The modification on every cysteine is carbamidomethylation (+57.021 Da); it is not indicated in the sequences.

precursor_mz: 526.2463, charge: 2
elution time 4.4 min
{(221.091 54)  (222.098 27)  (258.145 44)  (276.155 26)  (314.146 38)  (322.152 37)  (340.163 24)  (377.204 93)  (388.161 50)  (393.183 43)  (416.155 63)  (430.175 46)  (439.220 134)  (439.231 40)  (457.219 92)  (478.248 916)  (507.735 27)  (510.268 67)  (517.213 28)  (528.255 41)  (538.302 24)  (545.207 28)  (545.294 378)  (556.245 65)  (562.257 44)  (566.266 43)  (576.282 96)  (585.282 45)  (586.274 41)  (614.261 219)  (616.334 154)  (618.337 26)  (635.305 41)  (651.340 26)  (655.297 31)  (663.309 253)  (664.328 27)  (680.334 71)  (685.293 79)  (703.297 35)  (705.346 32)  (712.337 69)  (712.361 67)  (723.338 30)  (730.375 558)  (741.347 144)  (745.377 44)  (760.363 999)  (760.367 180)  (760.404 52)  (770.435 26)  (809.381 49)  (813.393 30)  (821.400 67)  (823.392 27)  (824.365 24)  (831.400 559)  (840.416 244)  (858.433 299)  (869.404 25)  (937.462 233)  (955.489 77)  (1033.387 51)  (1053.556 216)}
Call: GYAPSHYEK
ID confidence: 0.99
PTMs: none
Molecular formula: C48H66N12O15
Error: +0.9 ppm
Bond coverage: 6 of 8
Measured neutral mass: 1050.478 Da
Stretches of unproven order: G1-Y2, E8-K9
Ions assigned:
{(221.091 54)[b2]  (222.098 27)[?]  (258.145 44)[y2-H2O]  (276.155 26)[y2]  (314.146 38)[?]  (322.152 37)[int(PSH)]  (340.163 24)[?]  (377.204 93)[?]  (388.161 50)[int(SHY)]  (393.183 43)[?]  (416.155 63)[?]  (430.175 46)[int(HYE)]  (439.220 134)[y3]  (439.231 40)[?]  (457.219 92)[?]  (478.248 916)[?]  (507.735 27)[?]  (510.268 67)[?]  (517.213 28)[?]  (528.255 41)[?]  (538.302 24)[?]  (545.207 28)[?]  (545.294 378)[?]  (556.245 65)[?]  (562.257 44)[?]  (566.266 43)[?]  (576.282 96)[y4]  (585.282 45)[?]  (586.274 41)[?]  (614.261 219)[int(PSHYE)]  (616.334 154)[?]  (618.337 26)[?]  (635.305 41)[?]  (651.340 26)[?]  (655.297 31)[?]  (663.309 253)[y5]  (664.328 27)[?]  (680.334 71)[?]  (685.293 79)[?]  (703.297 35)[?]  (705.346 32)[?]  (712.337 69)[?]  (712.361 67)[?]  (723.338 30)[?]  (730.375 558)[?]  (741.347 144)[?]  (745.377 44)[?]  (760.363 999)[y6]  (760.367 180)[?]  (760.404 52)[?]  (770.435 26)[?]  (809.381 49)[?]  (813.393 30)[y7-H2O]  (821.400 67)[?]  (823.392 27)[?]  (824.365 24)[?]  (831.400 559)[y7]  (840.416 244)[?]  (858.433 299)[?]  (869.404 25)[?]  (937.462 233)[?]  (955.489 77)[?]  (1033.387 51)[?]  (1053.556 216)[?]}

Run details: The sample analysed here came from Adineta vaga. Sample conditions: material: whole animal soluble protein extract. Peptides were produced with trypsin as the protease. What were the spectra measured on? timsTOF Pro.